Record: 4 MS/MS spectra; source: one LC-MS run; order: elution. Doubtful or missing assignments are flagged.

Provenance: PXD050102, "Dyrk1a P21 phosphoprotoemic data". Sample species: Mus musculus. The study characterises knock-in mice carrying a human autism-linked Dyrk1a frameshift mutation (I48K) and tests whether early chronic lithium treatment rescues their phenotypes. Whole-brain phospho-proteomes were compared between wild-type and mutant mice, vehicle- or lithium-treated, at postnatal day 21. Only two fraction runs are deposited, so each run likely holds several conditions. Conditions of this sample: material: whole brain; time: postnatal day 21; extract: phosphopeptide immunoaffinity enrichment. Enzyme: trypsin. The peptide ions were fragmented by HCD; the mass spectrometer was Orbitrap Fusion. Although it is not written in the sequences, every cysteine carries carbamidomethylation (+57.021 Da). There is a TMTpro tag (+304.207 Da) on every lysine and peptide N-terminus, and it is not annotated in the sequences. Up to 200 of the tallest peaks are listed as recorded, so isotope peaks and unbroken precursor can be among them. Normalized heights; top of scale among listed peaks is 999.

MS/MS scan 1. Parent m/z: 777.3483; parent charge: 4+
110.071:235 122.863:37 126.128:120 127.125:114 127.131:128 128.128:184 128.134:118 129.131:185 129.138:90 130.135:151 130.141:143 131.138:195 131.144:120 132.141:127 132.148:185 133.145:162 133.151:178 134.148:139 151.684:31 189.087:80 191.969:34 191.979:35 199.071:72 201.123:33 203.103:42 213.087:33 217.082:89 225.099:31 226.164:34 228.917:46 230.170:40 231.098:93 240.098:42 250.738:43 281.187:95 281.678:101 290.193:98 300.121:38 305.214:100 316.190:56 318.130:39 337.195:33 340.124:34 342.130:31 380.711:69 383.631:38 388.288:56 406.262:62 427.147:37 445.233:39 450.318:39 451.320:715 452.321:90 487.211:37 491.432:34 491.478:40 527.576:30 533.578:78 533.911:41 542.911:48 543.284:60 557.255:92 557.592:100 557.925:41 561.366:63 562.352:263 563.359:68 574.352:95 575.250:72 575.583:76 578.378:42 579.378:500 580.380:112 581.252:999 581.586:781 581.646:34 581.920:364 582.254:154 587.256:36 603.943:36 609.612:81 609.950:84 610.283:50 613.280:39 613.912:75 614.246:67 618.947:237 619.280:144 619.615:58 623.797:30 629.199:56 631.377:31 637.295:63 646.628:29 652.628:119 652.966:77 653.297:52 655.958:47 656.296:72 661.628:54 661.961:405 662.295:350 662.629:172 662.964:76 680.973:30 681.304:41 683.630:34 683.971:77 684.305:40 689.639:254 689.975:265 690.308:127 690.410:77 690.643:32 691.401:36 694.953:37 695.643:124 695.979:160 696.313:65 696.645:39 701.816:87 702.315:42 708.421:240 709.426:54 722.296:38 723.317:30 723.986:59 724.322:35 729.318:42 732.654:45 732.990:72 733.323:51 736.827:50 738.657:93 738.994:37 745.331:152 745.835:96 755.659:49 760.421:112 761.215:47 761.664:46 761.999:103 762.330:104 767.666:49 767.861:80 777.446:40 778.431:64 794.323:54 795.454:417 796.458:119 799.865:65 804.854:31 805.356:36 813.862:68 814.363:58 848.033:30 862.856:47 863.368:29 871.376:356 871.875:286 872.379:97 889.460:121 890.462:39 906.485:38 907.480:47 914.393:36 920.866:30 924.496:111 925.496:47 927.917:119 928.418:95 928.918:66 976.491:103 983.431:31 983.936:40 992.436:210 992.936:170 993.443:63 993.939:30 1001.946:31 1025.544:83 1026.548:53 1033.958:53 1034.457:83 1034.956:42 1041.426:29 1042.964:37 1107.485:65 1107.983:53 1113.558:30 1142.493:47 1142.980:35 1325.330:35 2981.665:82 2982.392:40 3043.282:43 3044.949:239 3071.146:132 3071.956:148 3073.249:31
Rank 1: TVS(ph)GEESHCESHDLETESEQK, probability 0.98
Modified residues: phosphorylation on S3
Bonds covered: 10 of 20
Protein's organism: Mus musculus
Stretches of unproven order: V2-S11, L14-E15
Interpreted peaks: 451.32: y1+, 579.38: y2+, 795.45: y4+, 871.38: b13-H3PO4++, 871.88: b13-H3PO4++ iso1, 562.35: y2-NH3+, 708.42: y3+, 110.07: imm(H), 992.44: b15-H3PO4++, 131.14: reporter, 132.15: reporter, 129.13: reporter, 128.13: reporter, 133.15: reporter, 992.94: b15-H3PO4++ iso1, 133.15: reporter, 745.33: b11-H3PO4++, 130.14: reporter, 130.14: reporter, 134.15: reporter, 127.13: reporter, 132.14: reporter, 889.46: b6-H3PO4+, 131.14: reporter, 126.13: reporter, 796.46: y4+ iso1, 927.92: b14-H3PO4++, 128.13: reporter, 127.13: reporter, 760.42: b5-H3PO4+, 580.38: y2+ iso1, 924.50: y5+, 976.49: b7-H3PO4+, 281.68: y2-NH3++, 305.21: tag ion, 290.19: y2++, 872.38: b13-H3PO4++ iso2, 745.84: b11-H3PO4++ iso1, 928.42: b14-H3PO4++ iso1, 574.35: b3-H3PO4+, 231.10: internal-ET, 129.14: reporter, 452.32: y1+ iso1, 217.08: internal-ES, 701.82: b10-H3PO4++, 1025.54: y6+, 189.09: internal-ES-CO, 690.41: y3-H2O+, 613.91: b13+++, 199.07: internal-ES-H2O, 813.86: b12-H3PO4++, 563.36: y2-NH3+ iso1, 614.25: b13+++ iso1, 928.92: b14-H3PO4++ iso2, 1107.49: b17-H3PO4++, 993.44: b15-H3PO4++ iso2, 561.37: y2-H2O+, 637.30: b9-H3PO4++, 406.26: b1+, 814.36: b12-H3PO4++ iso1, 794.32: b11++, 709.43: y3+ iso1, 1026.55: y6+ iso1, 1107.98: b17-H3PO4++ iso1, 925.50: y5+ iso1, 862.86: b12++, 203.10: internal-ET-CO, 702.32: b10-H3PO4++ iso1, 777.45: y4-H2O+, 890.46: b6-H3PO4+ iso1, 318.13: internal-TES, 300.12: internal-TES-H2O, 906.49: y5-H2O+, 1042.96: b16-H3PO4++, 691.40: y3-NH3+, 340.12: internal-SHD, 226.16: y1++, 213.09: internal-ET-H2O, 631.38: b4-H3PO4+, 225.10: internal-SH, 1113.56: b8-H3PO4+, 993.94: b15-H3PO4++ iso3, 1041.43: b15++

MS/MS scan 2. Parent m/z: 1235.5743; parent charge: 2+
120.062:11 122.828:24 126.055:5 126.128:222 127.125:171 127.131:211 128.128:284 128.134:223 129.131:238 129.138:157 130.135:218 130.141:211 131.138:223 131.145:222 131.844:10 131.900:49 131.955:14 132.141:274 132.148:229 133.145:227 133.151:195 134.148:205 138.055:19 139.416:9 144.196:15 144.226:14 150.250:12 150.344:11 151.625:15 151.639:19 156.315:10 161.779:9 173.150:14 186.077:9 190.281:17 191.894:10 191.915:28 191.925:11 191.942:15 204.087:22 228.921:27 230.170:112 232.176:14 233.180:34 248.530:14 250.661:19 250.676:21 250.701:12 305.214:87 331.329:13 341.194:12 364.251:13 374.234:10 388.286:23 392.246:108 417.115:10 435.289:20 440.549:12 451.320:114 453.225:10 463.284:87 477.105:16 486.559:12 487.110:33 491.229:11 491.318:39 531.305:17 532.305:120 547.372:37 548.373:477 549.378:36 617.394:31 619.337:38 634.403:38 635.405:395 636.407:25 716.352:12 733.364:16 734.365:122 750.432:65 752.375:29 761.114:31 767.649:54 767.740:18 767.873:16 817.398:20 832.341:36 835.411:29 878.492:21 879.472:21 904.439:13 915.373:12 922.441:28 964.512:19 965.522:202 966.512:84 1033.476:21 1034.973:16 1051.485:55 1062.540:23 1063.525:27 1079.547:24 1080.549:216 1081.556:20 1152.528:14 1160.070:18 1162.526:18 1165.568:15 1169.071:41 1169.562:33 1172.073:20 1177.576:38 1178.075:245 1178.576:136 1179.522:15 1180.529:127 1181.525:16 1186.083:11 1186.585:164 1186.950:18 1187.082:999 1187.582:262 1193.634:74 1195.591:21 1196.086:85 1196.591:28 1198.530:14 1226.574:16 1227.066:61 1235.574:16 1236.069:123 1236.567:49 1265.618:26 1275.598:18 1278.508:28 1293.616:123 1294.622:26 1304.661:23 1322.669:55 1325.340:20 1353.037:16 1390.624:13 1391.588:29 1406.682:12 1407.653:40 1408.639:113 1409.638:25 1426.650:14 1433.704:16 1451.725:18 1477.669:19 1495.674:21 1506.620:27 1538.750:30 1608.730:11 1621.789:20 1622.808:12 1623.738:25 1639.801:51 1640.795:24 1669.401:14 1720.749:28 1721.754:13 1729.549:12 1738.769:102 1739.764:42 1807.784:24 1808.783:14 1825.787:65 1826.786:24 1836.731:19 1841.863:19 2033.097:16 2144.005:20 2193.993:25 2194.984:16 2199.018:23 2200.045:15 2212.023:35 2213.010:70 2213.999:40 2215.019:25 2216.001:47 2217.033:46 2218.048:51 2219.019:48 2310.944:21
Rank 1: SAS(ph)SDTSEELNSQDSPK, probability 0.85; SASS(ph)DTSEELNSQDSPK, probability 0.10
Same sequence; the site is what is uncertain.
Modified residues: phosphorylation on S3
Bonds covered: 11 of 16
Protein's organism: Mus musculus
Stretches of unproven order: S3-D5, T6-E9
Interpreted peaks for the first candidate: 548.37: y2+, 635.41: y3+, 128.13: reporter, 132.14: reporter, 129.13: reporter, 132.15: reporter, 133.15: reporter, 131.14: reporter, 128.13: reporter, 126.13: reporter, 131.15: reporter, 130.14: reporter, 127.13: reporter, 130.14: reporter, 134.15: reporter, 965.52: y6+, 133.15: reporter, 127.13: reporter, 1186.59: precursor-H3PO4++, 129.14: reporter, 1180.53: b9-H3PO4+, 1293.62: b10-H3PO4+, 734.37: b5-H3PO4+, 532.31: b3-H3PO4+, 451.32: y1+, 392.25: b1+, 305.21: tag ion, 463.28: b2+, 750.43: y4+, 1227.07: precursor-NH3++, 1051.49: b8-H3PO4+, 1407.65: b11-H3PO4+, 619.34: b4-H3PO4+, 549.38: y2+ iso1, 832.34: b5+, 617.39: y3-H2O+, 1391.59: b10+, 835.41: b6-H3PO4+, 1278.51: b9+, 922.44: b7-H3PO4+, 1294.62: b10-H3PO4+ iso1, 636.41: y3+ iso1, 1304.66: y9-NH3+, 1062.54: y7-NH3+, 878.49: y5+, 1621.79: y12-NH3+, 435.29: a2+, 1433.70: y10-NH3+, 1235.57: precursor++, 1181.53: b9-H3PO4+ iso1, 1226.57: precursor-H2O++, 364.25: a1+, 915.37: b6-H2O+

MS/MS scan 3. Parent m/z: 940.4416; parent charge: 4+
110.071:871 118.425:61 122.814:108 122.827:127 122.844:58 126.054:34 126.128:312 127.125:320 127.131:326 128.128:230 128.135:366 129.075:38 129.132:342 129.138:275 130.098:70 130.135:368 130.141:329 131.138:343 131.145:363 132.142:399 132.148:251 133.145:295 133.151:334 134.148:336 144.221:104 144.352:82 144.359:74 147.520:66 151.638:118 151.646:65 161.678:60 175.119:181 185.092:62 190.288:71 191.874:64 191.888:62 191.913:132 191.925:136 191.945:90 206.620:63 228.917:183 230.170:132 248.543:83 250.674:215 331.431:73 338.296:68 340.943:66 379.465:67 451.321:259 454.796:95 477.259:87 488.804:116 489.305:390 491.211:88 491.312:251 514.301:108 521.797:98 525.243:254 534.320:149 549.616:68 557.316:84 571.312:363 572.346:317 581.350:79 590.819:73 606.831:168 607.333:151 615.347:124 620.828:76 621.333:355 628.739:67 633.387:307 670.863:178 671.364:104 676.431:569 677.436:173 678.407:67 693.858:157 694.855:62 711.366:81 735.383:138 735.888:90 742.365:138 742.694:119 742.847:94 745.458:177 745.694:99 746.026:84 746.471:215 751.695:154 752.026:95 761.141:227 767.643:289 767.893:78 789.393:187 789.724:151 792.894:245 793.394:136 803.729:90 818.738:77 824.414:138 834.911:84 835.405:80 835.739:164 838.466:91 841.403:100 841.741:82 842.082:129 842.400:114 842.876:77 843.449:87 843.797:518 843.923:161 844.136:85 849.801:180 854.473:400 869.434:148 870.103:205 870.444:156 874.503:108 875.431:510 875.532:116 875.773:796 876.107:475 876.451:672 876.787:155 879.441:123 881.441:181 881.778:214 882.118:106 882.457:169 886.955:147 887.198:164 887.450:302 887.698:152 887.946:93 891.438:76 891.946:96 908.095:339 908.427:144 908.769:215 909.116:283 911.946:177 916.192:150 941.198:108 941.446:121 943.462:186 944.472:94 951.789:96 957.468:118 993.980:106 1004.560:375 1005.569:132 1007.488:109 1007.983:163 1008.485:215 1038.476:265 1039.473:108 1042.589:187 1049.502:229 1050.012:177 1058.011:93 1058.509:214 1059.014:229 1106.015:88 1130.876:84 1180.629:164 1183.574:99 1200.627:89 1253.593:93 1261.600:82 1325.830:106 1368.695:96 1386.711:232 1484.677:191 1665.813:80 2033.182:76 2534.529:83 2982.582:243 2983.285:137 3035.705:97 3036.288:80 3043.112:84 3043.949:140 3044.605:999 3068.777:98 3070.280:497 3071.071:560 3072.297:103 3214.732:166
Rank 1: SAAVLEEHAQEDTAQETHLSS(ph)PAES(ph)PQK, probability 0.75; SAAVLEEHAQEDTAQETHLS(ph)SPAES(ph)PQK, probability 0.20
Same sequence; the site is what is uncertain.
Protein's organism: Mus musculus
Interpreted peaks for the first candidate: 110.07: imm(H), 676.43: y3+, 132.14: reporter, 1004.56: b7+, 130.14: reporter, 128.14: reporter, 571.31: b8++, 131.15: reporter, 131.14: reporter, 129.13: reporter, 134.15: reporter, 133.15: reporter, 130.14: reporter, 127.13: reporter, 127.13: reporter, 126.13: reporter, 633.39: b4+, 133.15: reporter, 129.14: reporter, 451.32: y1+, 132.15: reporter, 792.89: b12++, 128.13: reporter, 1059.01: b17++ iso2, 1049.50: b17-NH3++, 746.47: b5+, 1008.49: b16++ iso2, 1058.51: b17++ iso1, 1042.59: y7-H3PO4+, 670.86: b10++, 745.46: y4-H3PO4+, 1050.01: b17-NH3++ iso1, 677.44: y3+ iso1, 606.83: b9++, 1007.98: b16++ iso1, 607.33: b9++ iso1, 534.32: b3+, 735.38: b11++, 824.41: y12-H3PO4++, 793.39: b12++ iso1, 1005.57: b7+ iso1, 1007.49: b16++, 874.50: y5-H3PO4+, 671.36: b10++ iso1, 521.80: y7-H3PO4++, 1058.01: b17++, 1253.59: precursor+++, 735.89: b11++ iso1, 834.91: b13-NH3++

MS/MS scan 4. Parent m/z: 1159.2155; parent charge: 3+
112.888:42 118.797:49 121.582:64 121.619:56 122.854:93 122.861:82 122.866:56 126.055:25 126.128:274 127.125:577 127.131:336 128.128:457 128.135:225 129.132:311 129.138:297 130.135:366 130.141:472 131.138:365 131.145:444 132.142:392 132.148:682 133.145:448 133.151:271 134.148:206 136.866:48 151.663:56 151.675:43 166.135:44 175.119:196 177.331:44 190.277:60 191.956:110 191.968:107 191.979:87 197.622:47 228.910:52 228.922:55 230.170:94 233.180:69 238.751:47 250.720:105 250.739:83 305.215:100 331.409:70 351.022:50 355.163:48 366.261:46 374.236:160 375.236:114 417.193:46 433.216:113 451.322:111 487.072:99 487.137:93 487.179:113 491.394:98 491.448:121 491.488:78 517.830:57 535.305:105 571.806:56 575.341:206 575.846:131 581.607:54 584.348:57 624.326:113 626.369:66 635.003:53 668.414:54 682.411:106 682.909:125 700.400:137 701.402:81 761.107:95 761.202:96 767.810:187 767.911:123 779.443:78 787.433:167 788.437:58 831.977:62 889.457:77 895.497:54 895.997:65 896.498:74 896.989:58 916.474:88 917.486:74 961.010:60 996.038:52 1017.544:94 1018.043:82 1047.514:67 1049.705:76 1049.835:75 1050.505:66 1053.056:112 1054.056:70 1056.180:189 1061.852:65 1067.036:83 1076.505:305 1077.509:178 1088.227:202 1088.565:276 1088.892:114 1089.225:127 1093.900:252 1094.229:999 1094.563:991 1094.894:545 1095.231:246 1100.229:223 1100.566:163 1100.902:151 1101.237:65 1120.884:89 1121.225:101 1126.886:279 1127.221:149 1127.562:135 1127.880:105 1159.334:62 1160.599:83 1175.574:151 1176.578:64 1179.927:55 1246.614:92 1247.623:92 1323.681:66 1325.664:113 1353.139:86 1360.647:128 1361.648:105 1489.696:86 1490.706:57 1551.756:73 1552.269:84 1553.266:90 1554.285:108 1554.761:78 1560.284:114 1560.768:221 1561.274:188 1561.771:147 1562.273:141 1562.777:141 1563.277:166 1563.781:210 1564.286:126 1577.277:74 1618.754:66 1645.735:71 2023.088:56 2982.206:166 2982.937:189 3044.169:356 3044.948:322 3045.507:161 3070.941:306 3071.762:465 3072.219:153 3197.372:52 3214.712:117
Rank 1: S(ph)VKEDTLS(ph)TGAEENAVCESPVETVR, probability 0.65; S(ph)VKEDTLST(ph)GAEENAVCESPVETVR, probability 0.30
Same sequence; the site is what is uncertain.
Protein's organism: Mus musculus
Interpreted peaks for the first candidate: 132.15: reporter, 127.13: reporter, 130.14: reporter, 128.13: reporter, 133.15: reporter, 131.15: reporter, 132.14: reporter, 130.14: reporter, 131.14: reporter, 127.13: reporter, 129.13: reporter, 1076.51: y9+, 129.14: reporter, 126.13: reporter, 133.15: reporter, 128.14: reporter, 134.15: reporter, 575.34: b5-H3PO4++, 175.12: y1+, 1077.51: y9+ iso1, 787.43: y7+, 1175.57: y10+, 700.40: y6+, 575.85: b5-H3PO4++ iso1, 1360.65: y12+, 682.91: b7-H3PO4++ iso1, 624.33: b5++, 682.41: b7-H3PO4++, 1361.65: y12+ iso1, 305.22: tag ion, 1247.62: y11+ iso1, 1246.61: y11+, 916.47: y8+, 1489.70: y13+, 701.40: y6+ iso1, 917.49: y8+ iso1, 1618.75: y14+, 1176.58: y10+ iso1, 788.44: y7+ iso1, 1490.71: y13+ iso1, 517.83: b4-H3PO4++